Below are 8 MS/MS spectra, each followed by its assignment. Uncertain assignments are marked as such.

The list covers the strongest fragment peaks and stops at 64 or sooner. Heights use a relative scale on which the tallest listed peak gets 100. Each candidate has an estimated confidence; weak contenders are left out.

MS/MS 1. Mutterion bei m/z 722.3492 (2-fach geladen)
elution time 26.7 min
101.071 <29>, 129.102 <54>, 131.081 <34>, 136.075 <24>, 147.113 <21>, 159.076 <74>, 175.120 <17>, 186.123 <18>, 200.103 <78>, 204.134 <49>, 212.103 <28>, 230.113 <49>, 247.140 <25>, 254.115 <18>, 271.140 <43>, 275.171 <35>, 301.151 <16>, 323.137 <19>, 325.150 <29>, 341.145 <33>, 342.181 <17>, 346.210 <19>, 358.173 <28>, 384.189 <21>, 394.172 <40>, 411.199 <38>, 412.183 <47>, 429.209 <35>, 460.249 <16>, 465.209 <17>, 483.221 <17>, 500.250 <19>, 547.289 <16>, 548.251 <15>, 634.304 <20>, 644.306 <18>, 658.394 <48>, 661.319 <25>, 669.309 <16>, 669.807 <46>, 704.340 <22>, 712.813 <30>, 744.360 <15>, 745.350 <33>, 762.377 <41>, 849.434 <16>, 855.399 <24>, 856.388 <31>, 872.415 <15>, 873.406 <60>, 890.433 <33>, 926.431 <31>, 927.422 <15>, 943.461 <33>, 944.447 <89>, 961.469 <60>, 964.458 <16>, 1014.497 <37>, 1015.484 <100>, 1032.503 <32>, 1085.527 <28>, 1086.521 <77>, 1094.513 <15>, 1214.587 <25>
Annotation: 147.113 (y1), 204.134 (y2), 275.171 (y3), 346.210 (y4), 460.249 (y5), 547.289 (y6), 661.319 (y7), 762.377 (y8), 873.406 (y9), 944.447 (y10), 1015.484 (y11), 1086.521 (y12), 1214.587 (y13), 159.076 (b2), 230.113 (b3), 358.173 (b4), 429.209 (b5), 500.250 (b6), 129.102 (y1-H2O), 186.123 (y2-H2O), 644.306 (y7-NH3), 744.360 (y8-H2O), 745.350 (y8-NH3), 855.399 (y9-H2O), 856.388 (y9-NH3), 926.431 (y10-H2O), 927.422 (y10-NH3), 634.304 (y14-H2O++), 212.103 (b3-H2O), 341.145 (b4-NH3), 411.199 (b5-H2O), 412.183 (b5-NH3), 483.221 (b6-NH3), 131.081 (a2), 200.103 (internal AQ), 254.115 (internal AAQ[Ammonia-loss]), 271.140 (internal AAQ), 325.150 (internal AAAQ[Ammonia-loss]), 342.181 (internal AAQA), 101.071 (immonium Q)
Top candidate: SAAQAAAQ[Ammonia-loss]TNSNAAGK - 55% or SAAQAAAQTN[Ammonia-loss]SNAAGK - 15%
The peaks do not settle the modification site.

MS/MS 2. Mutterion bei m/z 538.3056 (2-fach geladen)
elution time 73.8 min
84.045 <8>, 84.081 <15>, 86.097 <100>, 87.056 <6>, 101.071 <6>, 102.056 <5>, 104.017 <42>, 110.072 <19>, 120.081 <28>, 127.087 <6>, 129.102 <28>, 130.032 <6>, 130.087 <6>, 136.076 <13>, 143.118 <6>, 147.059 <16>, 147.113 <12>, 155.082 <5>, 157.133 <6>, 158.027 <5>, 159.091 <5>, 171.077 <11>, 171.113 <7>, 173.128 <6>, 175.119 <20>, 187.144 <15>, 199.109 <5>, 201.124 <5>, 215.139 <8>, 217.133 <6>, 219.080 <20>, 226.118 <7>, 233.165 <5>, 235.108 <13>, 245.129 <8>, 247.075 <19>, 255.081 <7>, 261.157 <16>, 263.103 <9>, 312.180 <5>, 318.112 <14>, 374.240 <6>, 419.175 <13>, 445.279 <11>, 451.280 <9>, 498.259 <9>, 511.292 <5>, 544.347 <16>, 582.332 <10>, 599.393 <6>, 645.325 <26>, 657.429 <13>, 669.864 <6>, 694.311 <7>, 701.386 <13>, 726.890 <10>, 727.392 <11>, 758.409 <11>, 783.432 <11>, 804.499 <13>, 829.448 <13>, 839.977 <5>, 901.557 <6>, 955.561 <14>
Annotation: 147.113 (y1), 261.157 (y2), 374.240 (y3), 445.279 (y4), 544.347 (y5), 657.429 (y6), 804.499 (y7), 901.557 (y8), 451.280 (y8++), 419.175 (b3), 129.102 (y1-H2O), 130.087 (y1-NH3), 147.059 (a1), 84.081 (immonium K-NH3), 86.097 (immonium L/I), 87.056 (immonium N), 120.081 (immonium F)
Top candidate: C[Propionamide]PFIVALNK - 90%

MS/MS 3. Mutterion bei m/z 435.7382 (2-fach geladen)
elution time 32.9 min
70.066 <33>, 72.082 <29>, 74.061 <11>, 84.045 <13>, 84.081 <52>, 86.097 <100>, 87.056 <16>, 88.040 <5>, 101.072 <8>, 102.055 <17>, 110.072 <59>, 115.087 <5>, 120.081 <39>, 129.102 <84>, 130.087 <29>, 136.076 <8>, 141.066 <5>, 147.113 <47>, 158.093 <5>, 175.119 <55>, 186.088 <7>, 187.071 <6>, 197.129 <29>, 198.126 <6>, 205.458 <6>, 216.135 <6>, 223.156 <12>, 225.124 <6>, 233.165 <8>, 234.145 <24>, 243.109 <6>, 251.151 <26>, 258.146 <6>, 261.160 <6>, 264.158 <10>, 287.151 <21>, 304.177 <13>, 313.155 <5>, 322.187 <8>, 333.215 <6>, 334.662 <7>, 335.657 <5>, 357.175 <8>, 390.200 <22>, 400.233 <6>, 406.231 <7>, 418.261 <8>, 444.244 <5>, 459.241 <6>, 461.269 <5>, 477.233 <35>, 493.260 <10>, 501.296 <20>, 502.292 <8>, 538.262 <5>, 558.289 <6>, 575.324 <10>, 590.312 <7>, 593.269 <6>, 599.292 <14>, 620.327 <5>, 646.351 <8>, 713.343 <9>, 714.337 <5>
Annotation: 147.113 (y1), 234.145 (y2), 333.215 (y3), 461.269 (y4), 575.324 (y5), 646.351 (y6), 225.124 (b2), 538.262 (b5), 129.102 (y1-H2O), 130.087 (y1-NH3), 216.135 (y2-H2O), 444.244 (y4-NH3), 558.289 (y5-NH3), 84.045 (a1), 197.129 (a2), 72.082 (immonium V), 84.081 (immonium K-NH3), 86.097 (immonium L/I), 87.056 (immonium N), 101.072 (immonium Q), 102.055 (immonium E)
Top candidate: [Glu->pyro-Glu]-ELANQVSK - 75%

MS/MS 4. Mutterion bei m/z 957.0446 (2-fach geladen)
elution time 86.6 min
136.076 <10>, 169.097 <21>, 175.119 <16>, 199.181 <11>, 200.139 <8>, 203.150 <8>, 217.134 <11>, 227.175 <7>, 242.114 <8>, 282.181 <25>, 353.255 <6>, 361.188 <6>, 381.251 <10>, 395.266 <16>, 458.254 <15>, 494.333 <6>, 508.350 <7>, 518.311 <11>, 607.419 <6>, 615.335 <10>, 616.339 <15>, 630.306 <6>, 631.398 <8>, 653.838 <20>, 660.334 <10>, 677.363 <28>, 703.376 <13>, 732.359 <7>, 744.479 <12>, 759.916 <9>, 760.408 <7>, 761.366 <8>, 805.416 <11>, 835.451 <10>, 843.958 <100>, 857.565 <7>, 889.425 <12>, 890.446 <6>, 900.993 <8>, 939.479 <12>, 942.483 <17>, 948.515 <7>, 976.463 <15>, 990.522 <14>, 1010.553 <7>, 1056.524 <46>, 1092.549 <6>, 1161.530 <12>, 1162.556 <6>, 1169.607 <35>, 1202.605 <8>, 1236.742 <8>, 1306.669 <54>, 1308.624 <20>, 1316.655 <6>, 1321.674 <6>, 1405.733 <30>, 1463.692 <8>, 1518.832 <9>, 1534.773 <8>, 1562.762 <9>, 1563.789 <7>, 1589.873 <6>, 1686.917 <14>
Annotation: 175.119 (y1), 677.363 (y5), 805.416 (y6), 942.483 (y7), 1056.524 (y8), 1169.607 (y9), 1306.669 (y10), 653.838 (y10++), 1405.733 (y11), 703.376 (y11++), 1518.832 (y12), 759.916 (y12++), 1589.873 (y13), 1686.917 (y14), 843.958 (y14++), 227.175 (b2), 395.266 (b4), 508.350 (b5), 607.419 (b6), 744.479 (b7), 857.565 (b8), 660.334 (y5-NH3), 835.451 (y14-NH3++), 199.181 (a2), 169.097 (internal PA), 282.181 (internal LPA), 381.251 (internal PAIV), 518.311 (internal PAIVH), 631.398 (internal PAIVHI), 136.076 (immonium Y)
Top candidate: LLPAIVHINHQPYLER - 99%

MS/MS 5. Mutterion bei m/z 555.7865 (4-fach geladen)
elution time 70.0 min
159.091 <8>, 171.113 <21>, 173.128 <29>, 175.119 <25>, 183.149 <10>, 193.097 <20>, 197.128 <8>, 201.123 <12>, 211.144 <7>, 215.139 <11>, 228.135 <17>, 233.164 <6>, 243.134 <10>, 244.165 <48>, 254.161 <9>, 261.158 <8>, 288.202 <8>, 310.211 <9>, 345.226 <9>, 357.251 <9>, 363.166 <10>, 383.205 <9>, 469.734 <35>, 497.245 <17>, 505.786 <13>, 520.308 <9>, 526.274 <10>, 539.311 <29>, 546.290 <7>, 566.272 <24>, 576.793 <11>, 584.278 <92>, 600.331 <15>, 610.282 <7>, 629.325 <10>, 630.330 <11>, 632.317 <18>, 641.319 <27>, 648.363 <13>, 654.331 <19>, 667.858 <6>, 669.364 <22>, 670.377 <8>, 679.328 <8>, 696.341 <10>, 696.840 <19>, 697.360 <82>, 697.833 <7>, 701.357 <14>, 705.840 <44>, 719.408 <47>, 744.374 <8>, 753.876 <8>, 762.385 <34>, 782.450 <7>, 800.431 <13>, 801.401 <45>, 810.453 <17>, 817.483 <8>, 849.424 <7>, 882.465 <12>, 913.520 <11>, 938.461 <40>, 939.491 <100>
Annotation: 175.119 (y1), 345.226 (y3), 539.311 (y4), 654.331 (y5), 801.401 (y6), 938.461 (y7), 469.734 (y7++), 526.274 (y8++), 576.793 (y9++), 641.319 (y10++), 705.840 (y11++), 762.385 (y12++), 546.290 (y13+++), 254.161 (b2), 383.205 (b3), 497.245 (b4), 584.278 (b5), 697.360 (b6), 810.453 (b7), 939.491 (b8), 632.317 (y10-H2O++), 696.840 (y11-H2O++), 753.876 (y12-NH3++), 566.272 (b5-H2O), 701.357 (b12-H2O++), 669.364 (a6), 782.450 (a7), 171.113 (internal AV), 173.128 (internal SL-CO), 197.128 (internal TL-H2O), 201.123 (internal SL), 215.139 (internal TL), 243.134 (internal LE)
Top candidate: RPENSLLEETLHFDH[Carbamidomethyl]AVR - 75%

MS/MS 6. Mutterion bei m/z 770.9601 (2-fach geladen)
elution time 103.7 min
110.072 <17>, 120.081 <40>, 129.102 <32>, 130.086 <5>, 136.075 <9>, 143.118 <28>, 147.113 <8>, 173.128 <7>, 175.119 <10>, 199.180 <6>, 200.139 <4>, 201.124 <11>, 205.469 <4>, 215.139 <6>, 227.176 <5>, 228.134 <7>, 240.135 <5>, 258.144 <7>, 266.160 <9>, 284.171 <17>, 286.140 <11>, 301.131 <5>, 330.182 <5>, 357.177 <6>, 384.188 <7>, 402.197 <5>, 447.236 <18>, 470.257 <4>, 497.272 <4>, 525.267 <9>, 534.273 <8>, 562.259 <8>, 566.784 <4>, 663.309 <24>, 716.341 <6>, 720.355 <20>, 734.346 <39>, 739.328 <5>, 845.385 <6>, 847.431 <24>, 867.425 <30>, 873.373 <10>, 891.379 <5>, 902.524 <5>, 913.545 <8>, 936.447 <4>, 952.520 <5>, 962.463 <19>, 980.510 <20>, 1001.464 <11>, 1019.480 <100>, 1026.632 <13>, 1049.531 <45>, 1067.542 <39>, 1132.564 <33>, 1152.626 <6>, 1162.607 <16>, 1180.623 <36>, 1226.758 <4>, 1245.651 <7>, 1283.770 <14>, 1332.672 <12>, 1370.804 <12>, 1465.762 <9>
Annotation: 175.119 (y1), 913.545 (y8), 1026.632 (y9), 1226.758 (y11), 1283.770 (y12), 1370.804 (y13), 258.144 (b2), 402.197 (b4), 240.135 (b2-H2O), 384.188 (b4-H2O), 497.272 (b5-H2O), 143.118 (a1)
Top candidate: [Carbamidomethyl]-ISGSILNELIGLVR - 35%

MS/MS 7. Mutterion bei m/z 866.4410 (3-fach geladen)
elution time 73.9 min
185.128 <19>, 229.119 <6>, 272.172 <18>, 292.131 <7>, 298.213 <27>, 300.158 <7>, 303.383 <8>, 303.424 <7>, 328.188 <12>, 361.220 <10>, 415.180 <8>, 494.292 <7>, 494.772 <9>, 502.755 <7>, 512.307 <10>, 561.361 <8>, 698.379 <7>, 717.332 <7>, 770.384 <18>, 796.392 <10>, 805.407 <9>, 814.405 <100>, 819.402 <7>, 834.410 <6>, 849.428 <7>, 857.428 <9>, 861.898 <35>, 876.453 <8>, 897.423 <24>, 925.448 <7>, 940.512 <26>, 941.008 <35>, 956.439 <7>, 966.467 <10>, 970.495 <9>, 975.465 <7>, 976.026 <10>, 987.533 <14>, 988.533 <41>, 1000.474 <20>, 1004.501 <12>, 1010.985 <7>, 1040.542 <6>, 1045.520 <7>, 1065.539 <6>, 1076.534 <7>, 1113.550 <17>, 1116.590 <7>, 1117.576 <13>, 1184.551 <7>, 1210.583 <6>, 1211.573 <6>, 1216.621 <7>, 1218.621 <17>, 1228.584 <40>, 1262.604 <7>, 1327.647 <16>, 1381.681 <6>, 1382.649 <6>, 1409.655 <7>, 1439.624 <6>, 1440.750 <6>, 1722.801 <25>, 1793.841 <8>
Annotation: 561.361 (y5), 988.533 (y9), 494.772 (y9++), 1117.576 (y10), 1216.621 (y11), 805.407 (b7), 876.453 (b8), 1004.501 (b9), 502.755 (b9++), 1218.621 (b11), 1381.681 (b12), 1793.841 (b16), 897.423 (b16++), 796.392 (b14-H2O++), 300.158 (internal DIA), 415.180 (internal DDIA)
Top candidate: GIYKDDIAQVDYVEPSQN[Deamidated]TISLK - 75% or GIYKDDIAQVDYVEPSQ[Deamidated]NTISLK - 10%
The peaks do not settle the modification site.

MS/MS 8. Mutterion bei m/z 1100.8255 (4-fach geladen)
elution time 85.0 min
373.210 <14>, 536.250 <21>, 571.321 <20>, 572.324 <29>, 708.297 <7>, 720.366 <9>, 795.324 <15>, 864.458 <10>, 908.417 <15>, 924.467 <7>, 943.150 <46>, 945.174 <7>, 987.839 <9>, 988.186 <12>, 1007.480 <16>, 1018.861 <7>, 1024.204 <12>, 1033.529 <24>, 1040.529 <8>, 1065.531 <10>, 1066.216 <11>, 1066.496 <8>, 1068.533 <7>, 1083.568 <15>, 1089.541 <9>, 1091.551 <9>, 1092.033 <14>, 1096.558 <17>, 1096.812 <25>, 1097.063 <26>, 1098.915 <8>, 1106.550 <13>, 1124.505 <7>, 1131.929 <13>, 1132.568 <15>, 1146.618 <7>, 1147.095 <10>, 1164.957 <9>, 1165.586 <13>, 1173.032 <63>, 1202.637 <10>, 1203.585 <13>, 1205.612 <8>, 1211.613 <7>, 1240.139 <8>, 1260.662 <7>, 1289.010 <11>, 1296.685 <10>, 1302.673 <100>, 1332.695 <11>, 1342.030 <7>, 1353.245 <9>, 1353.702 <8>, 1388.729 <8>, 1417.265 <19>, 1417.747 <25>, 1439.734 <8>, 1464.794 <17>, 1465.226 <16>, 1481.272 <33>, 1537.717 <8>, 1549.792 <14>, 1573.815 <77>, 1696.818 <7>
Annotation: 536.250 (y5), 708.297 (y7), 795.324 (y8), 908.417 (y9), 1007.480 (y10), 1106.550 (y11), 1205.612 (y12), 1302.673 (y13), 1439.734 (y14), 720.366 (y14++), 1696.818 (y16), 943.150 (y26+++), 924.467 (b8), 1573.815 (b14), 1147.095 (b20++), 1260.662 (b22++), 864.458 (b23+++), 1417.265 (b25++), 945.174 (b25+++), 1481.272 (b26++), 987.839 (b26+++), 1549.792 (b27++), 1033.529 (b27+++), 1098.915 (b29+++), 1131.929 (b30+++), 1164.957 (b31+++), 1202.637 (b32+++), 1289.010 (b35+++), 1089.541 (y11-NH3), 1132.568 (b10-NH3), 1096.558 (parent-NH3++++), 1096.812 (parent-NH3++++ M+1), 1097.063 (parent-NH3++++ M+2)
Top candidate: RGPVWQEAPQLPVDPHRDTILNAIEQHPVVVISGDTGC[Propionamide]GK - 35%

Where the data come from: In terms of species, the sample is from Homo sapiens. Conditions of this sample: material: cells; extract: anti-Flag immunoprecipitation. The peptides come from proteins digested with trypsin. Instrument: Q Exactive HF (fragmentation by HCD).